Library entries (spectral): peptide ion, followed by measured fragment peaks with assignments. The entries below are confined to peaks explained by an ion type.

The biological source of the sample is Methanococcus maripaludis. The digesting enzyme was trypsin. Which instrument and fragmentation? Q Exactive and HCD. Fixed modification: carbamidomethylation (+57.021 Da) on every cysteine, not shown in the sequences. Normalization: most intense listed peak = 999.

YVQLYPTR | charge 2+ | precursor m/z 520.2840
72.082	322	V immonium
74.061	103	T immonium
84.045	179	Q-NH3 immonium
86.097	413	L/I immonium
101.072	296	Q immonium
112.088	60	R-NH3 immonium
136.076	999	Y immonium
158.093	74	y_1-NH3
175.119	652	y_1
235.145	701	a_2
263.139	144	b_2
276.167	66	y_2
356.193	96	y_3-NH3
373.220	331	y_3
380.212	188	y_6-H2O++
391.198	128	b_3
536.284	349	y_4
649.368	353	y_5
759.415	59	y_6-H2O
760.401	113	y_6-NH3
777.427	497	y_6
Reliability: 99%